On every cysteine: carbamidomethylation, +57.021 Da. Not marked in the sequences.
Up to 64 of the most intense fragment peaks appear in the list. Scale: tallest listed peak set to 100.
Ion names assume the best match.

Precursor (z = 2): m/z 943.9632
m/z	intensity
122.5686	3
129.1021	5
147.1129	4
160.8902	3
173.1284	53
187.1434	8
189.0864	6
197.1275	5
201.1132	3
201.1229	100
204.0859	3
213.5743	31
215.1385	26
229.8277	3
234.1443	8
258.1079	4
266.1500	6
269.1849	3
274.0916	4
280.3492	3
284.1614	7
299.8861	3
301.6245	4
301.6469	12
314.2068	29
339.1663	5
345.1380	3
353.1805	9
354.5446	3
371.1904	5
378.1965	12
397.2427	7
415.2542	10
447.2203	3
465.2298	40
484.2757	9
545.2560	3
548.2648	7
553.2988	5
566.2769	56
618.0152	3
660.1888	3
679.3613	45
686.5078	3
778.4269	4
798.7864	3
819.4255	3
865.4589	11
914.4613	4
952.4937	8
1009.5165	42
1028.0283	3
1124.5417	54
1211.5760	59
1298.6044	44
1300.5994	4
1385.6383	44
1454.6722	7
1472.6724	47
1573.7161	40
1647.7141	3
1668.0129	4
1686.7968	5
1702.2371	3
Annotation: y1 at 147.11, y2 at 234.14, y4 at 378.20, y5 at 465.23, y6 at 566.28, y7 at 679.36, y8 at 778.43, y9 at 865.46, y10 at 952.49, y11 at 1009.52, y12 at 1124.54, y13 at 1211.58, y14 at 1298.60, y15 at 1385.64, y16 at 1472.67, y17 at 1573.72, y18 at 1686.80, b2 at 201.12, b3 at 314.21, b4 at 415.25, y1-H2O at 129.10, y5-H2O at 447.22, y6-H2O at 548.26, b4-H2O at 397.24, b5-H2O at 484.28, a2 at 173.13, internal-IT-CO at 187.14, internal-TS at 189.09, internal-IT-H2O at 197.13, internal-IT at 215.14
Proposed peptides:
#1 TVITSSSSN(+0.98)GSSVLTSGSSK [99%]
Modifications: deamidation on N9
Backbone bonds with an ion: 17 of 19
Precursor neutral mass: 1885.912 Da
Order not shown by the fragments: T1-V2, G17-S18

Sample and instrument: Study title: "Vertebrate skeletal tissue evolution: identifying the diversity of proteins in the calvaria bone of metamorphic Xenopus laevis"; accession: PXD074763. The sample material stems from Xenopus laevis. Recorded for this sample: material: calvaria bone (frontoparietal); time: stage NF60 (metamorphic tadpole). Protein digestion was performed with trypsin. Spectra were acquired on Q Exactive HF-X. The software merged each recognised isotope cluster into one peak at charge 1.